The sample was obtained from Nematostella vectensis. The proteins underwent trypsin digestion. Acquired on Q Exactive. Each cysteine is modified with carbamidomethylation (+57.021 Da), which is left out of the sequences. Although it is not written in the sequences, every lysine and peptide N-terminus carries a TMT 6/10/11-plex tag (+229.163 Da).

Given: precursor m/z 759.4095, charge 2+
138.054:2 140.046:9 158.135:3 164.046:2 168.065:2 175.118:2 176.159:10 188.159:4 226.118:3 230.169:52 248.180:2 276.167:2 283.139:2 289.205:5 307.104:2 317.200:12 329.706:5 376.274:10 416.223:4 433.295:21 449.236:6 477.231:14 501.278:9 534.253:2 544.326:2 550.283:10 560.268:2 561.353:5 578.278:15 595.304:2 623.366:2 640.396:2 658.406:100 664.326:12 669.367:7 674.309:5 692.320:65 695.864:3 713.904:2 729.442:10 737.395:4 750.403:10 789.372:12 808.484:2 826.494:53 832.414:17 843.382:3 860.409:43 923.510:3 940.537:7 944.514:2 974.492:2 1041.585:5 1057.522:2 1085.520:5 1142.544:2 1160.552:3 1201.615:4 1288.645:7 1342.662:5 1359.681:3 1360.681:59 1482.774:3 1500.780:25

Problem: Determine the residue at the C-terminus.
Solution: Lysine, i.e. K.

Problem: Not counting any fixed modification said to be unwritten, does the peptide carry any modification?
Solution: No modification to report.

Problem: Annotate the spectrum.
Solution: [(226.118, "internal PQ"), (230.169, "cleaved tag"), (283.139, "internal NPA"), (289.205, "a1"), (317.200, "b1"), (376.274, "y1"), (433.295, "y2"), (449.236, "a2"), (477.231, "b2"), (544.326, "y3-NH3"), (550.283, "a3"), (560.268, "b3-H2O"), (561.353, "y3"), (578.278, "b3"), (640.396, "y4-H2O"), (658.406, "y4"), (664.326, "a4"), (674.309, "b4-H2O"), (692.320, "b4"), (729.442, "y5"), (750.403, "parent-H2O^2"), (789.372, "b5"), (826.494, "y6"), (832.414, "a6"), (843.382, "b6-NH3"), (860.409, "b6"), (923.510, "y7-NH3"), (940.537, "y7"), (1041.585, "y8"), (1057.522, "a8"), (1085.520, "b8"), (1142.544, "b9"), (1201.615, "y9")]

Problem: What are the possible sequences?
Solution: SCTNPAPQGK
Conf.: 0.99